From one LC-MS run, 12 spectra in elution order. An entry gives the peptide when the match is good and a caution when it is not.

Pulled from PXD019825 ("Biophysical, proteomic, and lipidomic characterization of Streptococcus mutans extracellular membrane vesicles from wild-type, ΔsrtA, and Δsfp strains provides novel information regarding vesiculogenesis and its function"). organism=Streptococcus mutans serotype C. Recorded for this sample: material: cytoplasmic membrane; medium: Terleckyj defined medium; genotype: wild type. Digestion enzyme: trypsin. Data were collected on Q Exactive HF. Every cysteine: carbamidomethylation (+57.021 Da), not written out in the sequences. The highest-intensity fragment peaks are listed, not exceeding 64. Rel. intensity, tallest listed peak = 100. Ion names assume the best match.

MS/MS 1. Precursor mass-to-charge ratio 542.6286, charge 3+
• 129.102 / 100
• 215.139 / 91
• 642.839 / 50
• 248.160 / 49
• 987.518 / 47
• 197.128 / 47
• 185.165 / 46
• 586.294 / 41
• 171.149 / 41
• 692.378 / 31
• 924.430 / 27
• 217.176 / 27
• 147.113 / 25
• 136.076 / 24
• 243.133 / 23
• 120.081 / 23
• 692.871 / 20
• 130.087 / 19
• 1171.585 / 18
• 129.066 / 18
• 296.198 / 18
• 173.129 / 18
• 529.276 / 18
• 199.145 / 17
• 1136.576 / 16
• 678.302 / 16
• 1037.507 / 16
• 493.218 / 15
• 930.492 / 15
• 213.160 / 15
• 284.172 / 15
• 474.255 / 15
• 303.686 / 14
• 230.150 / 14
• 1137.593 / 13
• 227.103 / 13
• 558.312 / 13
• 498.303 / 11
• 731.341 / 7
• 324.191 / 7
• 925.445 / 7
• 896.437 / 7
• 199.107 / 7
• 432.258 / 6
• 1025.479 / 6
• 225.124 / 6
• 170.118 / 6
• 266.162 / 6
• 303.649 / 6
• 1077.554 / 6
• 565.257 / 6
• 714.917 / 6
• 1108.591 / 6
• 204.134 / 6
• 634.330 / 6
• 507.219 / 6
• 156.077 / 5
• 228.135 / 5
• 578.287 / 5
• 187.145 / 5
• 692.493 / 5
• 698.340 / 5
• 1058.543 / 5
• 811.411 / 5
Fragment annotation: 147.113 is y1+, 248.160 is y2+, 474.255 is y4+, 731.341 is y6+, 529.276 is y9++, 1171.585 is y10+, 586.294 is y10++, 642.839 is y11++, 692.378 is y12++, 243.133 is b2+, 129.102 is y1-H2O+, 130.087 is y1-NH3+, 230.150 is y2-H2O+, 634.330 is y11-NH3++, 225.124 is b2-H2O+, 324.191 is b3-H2O+, 215.139 is a2+
Best match: EIVINGLRPCPETK [very high]

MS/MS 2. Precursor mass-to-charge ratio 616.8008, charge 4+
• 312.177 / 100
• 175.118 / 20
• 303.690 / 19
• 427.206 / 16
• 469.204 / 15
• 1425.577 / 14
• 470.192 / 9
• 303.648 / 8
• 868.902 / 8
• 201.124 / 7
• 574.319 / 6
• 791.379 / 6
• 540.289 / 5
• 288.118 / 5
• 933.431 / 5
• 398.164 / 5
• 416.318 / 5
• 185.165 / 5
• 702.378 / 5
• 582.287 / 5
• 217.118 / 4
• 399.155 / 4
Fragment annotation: 175.118 is y1+, 312.177 is y2+, 427.206 is y3+, 540.289 is y4+, 868.902 is y14++, 398.164 is b4-H2O+, 399.155 is b4-NH3+, 469.204 is b5-H2O+, 470.192 is b5-NH3+, 582.287 is b6-H2O+, 791.379 is b15-NH3++, 288.118 is internal ASE
Best match: QASEAIKEEAERAGQYYIN(deam)HR [high]

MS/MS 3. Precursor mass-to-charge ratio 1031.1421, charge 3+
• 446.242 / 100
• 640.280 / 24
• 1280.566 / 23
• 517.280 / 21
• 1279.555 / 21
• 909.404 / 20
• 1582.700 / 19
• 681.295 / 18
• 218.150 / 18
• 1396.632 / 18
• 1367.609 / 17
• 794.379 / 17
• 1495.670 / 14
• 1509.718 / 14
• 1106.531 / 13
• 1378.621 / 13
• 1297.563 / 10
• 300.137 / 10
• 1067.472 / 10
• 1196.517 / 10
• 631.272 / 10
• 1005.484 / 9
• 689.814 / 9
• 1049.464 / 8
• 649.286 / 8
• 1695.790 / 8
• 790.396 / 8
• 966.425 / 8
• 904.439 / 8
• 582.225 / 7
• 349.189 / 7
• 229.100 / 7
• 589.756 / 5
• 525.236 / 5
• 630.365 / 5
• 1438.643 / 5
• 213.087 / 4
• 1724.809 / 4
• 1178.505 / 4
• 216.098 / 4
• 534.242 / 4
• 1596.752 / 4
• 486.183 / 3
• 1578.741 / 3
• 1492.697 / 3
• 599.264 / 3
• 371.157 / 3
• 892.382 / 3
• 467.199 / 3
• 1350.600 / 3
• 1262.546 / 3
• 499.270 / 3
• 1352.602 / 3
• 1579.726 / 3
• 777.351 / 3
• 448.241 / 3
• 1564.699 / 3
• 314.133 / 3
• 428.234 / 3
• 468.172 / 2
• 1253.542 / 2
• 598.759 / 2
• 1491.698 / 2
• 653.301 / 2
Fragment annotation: 1067.472 is y8+, 534.242 is y8++, 1196.517 is y9+, 598.759 is y9++, 1253.542 is y10+, 681.295 is b13++, 1049.464 is y8-H2O+, 525.236 is y8-H2O++, 1178.505 is y9-H2O+, 589.756 is y9-H2O++, 1491.698 is y12-H2O+, 909.404 is b17-H2O++, 599.264 is y9++ isotope, 1492.697 is y12-H2O+ isotope
Best match: DGQVSEVGDHHSLM(ox)AQKGEYYRMYSGK with an M+3 precursor [low]

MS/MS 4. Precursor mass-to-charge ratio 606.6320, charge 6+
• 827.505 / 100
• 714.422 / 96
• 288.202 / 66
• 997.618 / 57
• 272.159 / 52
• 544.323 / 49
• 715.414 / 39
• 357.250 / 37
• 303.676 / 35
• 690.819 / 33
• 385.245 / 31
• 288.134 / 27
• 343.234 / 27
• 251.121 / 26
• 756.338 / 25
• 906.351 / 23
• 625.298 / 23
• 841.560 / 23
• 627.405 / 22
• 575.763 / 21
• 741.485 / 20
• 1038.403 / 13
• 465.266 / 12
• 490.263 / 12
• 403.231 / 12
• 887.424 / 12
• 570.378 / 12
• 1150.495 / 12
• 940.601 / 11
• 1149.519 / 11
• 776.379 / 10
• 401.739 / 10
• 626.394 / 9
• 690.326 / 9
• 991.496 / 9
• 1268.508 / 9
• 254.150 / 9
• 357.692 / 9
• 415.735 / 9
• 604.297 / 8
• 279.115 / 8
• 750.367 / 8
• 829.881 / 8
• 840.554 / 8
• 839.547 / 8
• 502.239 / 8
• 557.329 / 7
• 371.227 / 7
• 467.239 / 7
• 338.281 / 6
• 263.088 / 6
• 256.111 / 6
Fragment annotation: 288.202 is y2+, 403.231 is y3+, 490.263 is y4+, 467.239 is b4+, 604.297 is b5+, 415.735 is b7++, 465.266 is b8++, 557.329 is b10++, 991.496 is b18++
Best match: SKNHHLIVLAEGVMHGEEFAAQMKEAGDNSDLR with an M+1 precursor [moderate] / SKNHHLIVLAEGVMHGEEFAAQMKEAGDN(deam)SDLR [very low]
The 1 Da shift has two readings: isotope or deamidation.

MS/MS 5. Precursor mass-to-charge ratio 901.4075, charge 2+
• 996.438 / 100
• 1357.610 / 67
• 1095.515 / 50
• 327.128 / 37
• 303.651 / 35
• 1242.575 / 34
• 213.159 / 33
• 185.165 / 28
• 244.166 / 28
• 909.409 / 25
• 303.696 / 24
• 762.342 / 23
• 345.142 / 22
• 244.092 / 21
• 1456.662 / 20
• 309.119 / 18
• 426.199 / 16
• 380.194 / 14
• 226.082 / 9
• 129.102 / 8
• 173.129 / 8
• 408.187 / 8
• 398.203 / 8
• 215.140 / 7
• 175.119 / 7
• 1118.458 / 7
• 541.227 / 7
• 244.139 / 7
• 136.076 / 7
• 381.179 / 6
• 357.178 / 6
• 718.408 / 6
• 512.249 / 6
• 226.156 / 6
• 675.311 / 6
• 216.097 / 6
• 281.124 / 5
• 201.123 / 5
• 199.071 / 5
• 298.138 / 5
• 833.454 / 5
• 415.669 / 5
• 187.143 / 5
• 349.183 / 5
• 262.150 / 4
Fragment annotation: 175.119 is y1+, 262.150 is y2+, 349.183 is y3+, 512.249 is y4+, 675.311 is y5+, 762.342 is y6+, 909.409 is y7+, 996.438 is y8+, 1095.515 is y9+, 1242.575 is y10+, 1357.610 is y11+, 1456.662 is y12+, 244.092 is b2+, 345.142 is b3+, 244.139 is y2-H2O+, 226.082 is b2-H2O+, 327.128 is b3-H2O+, 426.199 is b4-H2O+, 541.227 is b5-H2O+, 216.097 is a2+, 173.129 is internal TV-CO, 201.123 is internal TV, 136.076 is immonium Y
Best match: ENTVDFVSFSYYSSR with an M+1 precursor [very high]

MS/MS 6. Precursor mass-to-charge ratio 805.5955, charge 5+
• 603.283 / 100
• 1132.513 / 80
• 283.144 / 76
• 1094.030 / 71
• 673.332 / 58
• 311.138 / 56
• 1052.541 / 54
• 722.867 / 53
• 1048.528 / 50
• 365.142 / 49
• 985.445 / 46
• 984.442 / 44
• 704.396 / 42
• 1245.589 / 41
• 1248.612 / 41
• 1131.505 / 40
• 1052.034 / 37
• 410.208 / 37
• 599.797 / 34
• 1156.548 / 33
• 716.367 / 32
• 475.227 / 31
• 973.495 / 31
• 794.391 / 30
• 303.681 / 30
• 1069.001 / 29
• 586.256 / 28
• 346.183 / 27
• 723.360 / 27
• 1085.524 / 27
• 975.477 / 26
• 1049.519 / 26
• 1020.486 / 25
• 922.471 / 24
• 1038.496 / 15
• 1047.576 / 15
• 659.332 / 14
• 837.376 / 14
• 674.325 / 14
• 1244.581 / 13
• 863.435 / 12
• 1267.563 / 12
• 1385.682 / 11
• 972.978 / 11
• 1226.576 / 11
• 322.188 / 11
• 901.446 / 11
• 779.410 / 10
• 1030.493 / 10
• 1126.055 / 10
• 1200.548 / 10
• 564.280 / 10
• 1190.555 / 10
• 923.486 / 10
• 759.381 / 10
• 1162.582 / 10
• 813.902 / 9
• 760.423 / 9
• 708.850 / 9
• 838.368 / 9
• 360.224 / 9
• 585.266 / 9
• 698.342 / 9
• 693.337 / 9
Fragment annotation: 346.183 is y3+, 475.227 is y4+, 603.283 is y5+, 716.367 is y6+, 863.435 is y7+, 1048.528 is y9+, 1248.612 is y11+, 1385.682 is y12+, 693.337 is y12++, 901.446 is y16++, 1226.576 is b34+++, 1245.589 is b35+++, 585.266 is y5-H2O+, 586.256 is y5-NH3+, 973.495 is y8-H2O+, 1030.493 is y9-H2O+, 794.391 is b15-NH3++
Best match: QLAGESEGKDQKGIYPTSANFSTDLHSLGQFIQEGNR with an M+1 precursor [very low] / QLAGESEGKDQKGIYPTSAN(deam)FSTDLHSLGQFIQEGNR [very low] / Q(deam)LAGESEGKDQKGIYPTSANFSTDLHSLGQFIQEGNR [very low] / QLAGESEGKDQ(deam)KGIYPTSANFSTDLHSLGQFIQEGNR [very low]
The 1 Da shift has two readings: isotope or deamidation.

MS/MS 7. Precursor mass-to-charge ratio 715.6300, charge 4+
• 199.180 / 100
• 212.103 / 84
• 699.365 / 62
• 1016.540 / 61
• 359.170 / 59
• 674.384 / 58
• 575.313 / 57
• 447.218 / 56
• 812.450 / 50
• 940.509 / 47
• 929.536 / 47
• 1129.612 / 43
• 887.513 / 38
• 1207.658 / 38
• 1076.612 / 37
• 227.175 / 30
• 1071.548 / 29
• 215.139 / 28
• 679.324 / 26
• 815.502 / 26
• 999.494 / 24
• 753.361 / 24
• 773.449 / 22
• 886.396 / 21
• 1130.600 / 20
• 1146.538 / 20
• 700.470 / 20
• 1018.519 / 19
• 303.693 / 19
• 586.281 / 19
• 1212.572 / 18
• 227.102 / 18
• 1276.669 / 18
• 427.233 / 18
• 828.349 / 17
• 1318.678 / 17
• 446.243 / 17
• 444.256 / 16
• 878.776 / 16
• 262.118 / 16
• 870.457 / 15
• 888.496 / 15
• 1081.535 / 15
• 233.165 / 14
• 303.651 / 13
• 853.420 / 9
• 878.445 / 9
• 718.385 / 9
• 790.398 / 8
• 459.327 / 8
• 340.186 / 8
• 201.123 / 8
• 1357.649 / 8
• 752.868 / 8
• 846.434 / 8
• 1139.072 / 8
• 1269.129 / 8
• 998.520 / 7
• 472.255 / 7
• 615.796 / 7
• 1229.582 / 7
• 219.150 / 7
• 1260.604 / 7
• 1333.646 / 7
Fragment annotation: 447.218 is y4+, 575.313 is y5+, 674.384 is y6+, 773.449 is y7+, 444.256 is y8++, 1016.540 is y9+, 1129.612 is y10+, 1276.669 is y11+, 1081.535 is y19++, 878.445 is y23+++, 227.175 is b2+, 870.457 is y8-NH3+, 998.520 is y9-H2O+, 999.494 is y9-NH3+, 199.180 is a2+, 359.170 is internal PNF, 472.255 is internal LPNF, 878.776 is y23+++ isotope
Best match: LLPNFISVRN(deam)GNEQFIENVVKGNEK [low] / LLPNFISVRNGN(deam)EQFIENVVKGNEK [very low] / LLPNFISVRNGNEQ(deam)FIENVVKGNEK [very low]
Localization is not certain.

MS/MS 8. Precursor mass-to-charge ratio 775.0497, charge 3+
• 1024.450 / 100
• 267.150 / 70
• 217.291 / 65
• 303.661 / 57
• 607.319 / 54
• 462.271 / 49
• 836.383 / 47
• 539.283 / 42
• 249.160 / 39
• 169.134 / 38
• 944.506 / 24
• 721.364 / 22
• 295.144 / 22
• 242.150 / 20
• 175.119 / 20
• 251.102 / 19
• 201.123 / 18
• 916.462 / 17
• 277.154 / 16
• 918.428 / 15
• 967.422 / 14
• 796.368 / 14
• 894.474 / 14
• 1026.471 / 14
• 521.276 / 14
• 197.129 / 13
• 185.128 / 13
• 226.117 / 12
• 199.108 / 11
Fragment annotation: 175.119 is y1+, 607.319 is y5+, 721.364 is y6+, 836.383 is y7+, 967.422 is y8+, 1024.450 is y9+, 185.128 is b2+, 242.150 is b3+, 539.283 is b6-H2O+
Best match: IAGISDIEVADTLGMDNPTAYR with an M+1 precursor [high]

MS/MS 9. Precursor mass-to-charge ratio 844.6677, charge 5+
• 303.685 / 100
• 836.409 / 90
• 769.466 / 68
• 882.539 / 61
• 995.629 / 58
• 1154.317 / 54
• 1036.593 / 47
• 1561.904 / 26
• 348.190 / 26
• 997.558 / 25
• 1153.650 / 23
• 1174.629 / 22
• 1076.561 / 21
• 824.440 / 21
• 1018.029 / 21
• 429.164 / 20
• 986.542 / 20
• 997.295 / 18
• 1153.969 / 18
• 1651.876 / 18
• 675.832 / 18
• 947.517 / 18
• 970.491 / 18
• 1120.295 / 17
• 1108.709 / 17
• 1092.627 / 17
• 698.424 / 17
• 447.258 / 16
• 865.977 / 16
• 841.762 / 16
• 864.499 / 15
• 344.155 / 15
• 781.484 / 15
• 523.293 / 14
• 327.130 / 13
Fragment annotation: 698.424 is y7+, 769.466 is y8+, 882.539 is y9+, 995.629 is y10+, 1108.709 is y11+, 1561.904 is y15+, 781.484 is y15++, 1092.627 is y21++, 1153.650 is y33+++, 344.155 is b3+, 327.130 is b3-NH3+
Best match: SQQTTDVTGLATGFRDLDKITTGLHPDQLIILAARPAVGK with an M+1 precursor [low]

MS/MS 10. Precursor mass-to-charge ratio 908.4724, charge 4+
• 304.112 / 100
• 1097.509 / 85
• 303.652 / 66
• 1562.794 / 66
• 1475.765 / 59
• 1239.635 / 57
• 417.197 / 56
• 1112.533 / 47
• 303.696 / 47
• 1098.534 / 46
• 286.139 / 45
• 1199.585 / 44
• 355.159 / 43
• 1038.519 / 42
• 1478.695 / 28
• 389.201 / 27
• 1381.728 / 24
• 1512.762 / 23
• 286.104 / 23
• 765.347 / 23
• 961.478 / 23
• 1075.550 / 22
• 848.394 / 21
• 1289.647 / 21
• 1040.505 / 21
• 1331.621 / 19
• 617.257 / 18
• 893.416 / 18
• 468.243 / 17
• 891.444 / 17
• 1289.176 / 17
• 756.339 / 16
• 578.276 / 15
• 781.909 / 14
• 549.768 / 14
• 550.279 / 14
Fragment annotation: 848.394 is y7+, 961.478 is y8+, 1098.534 is y9+, 549.768 is y9++, 1199.585 is y10+, 1512.762 is y13+, 1239.635 is y22++, 1289.176 is y23++, 286.139 is internal GLN(deam), 417.197 is internal SELS
Best match: VGGKEGLN(deam)IGQVSELSIADHLSLLTHLELSENEK [very low] / VGGKEGLNIGQVSELSIADHLSLLTHLELSENEK with an M+1 precursor [very low] / VGGKEGLNIGQ(deam)VSELSIADHLSLLTHLELSENEK [very low]
The 1 Da shift has two readings: isotope or deamidation.

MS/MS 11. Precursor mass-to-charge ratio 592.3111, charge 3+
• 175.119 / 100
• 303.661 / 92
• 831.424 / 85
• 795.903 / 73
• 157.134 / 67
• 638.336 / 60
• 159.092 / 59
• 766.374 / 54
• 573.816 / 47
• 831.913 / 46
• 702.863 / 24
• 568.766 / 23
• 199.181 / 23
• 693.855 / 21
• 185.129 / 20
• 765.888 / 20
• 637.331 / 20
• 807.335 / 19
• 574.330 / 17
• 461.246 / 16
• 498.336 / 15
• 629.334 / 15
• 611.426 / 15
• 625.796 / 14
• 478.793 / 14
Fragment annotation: 175.119 is y1+, 498.336 is y4+, 611.426 is y5+, 638.336 is y11++, 702.863 is y12++, 795.903 is y13++, 831.424 is y14++, 185.129 is b2+, 629.334 is y11-H2O++, 693.855 is y12-H2O++, 157.134 is a2+, 159.092 is immonium W
Best match: LAWEEPFGPVLPIIR, carrying a calcium ion in place of two protons (+37.947 Da) at an undetermined site [high]

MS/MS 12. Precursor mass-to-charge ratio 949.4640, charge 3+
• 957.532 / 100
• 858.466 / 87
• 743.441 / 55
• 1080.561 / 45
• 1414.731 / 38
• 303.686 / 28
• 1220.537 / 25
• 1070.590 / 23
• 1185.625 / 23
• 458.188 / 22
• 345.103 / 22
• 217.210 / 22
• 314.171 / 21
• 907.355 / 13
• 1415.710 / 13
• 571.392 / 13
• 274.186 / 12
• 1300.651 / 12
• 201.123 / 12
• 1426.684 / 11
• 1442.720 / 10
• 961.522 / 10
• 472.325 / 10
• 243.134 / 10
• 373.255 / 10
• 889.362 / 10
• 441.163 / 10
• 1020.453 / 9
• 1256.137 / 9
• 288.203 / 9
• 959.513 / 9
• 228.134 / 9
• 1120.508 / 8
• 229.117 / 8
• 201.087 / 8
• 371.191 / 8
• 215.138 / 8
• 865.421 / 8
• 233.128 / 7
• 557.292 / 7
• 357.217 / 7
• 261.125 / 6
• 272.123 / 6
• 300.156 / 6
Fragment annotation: 274.186 is y2+, 373.255 is y3+, 472.325 is y4+, 571.392 is y5+, 743.441 is y7+, 858.466 is y8+, 957.532 is y9+, 1185.625 is y11+, 1300.651 is y12+, 1414.731 is y13+, 907.355 is b8+, 1020.453 is b9+, 1220.537 is b11+, 961.522 is y18-H2O++, 889.362 is b8-H2O+, 201.087 is internal EA, 201.123 is internal DI-CO, 215.138 is internal IE-CO, 228.134 is internal LN, 229.117 is internal DI, 243.134 is internal IE, 272.123 is internal VDG, 300.156 is internal EAV, 314.171 is internal EAI, 345.103 is internal NDD, 371.191 is internal GDVV, 458.188 is internal LNDD
Best match: VFN(deam)SEEEAIEAVLNDDIVDGDVVVVR [high]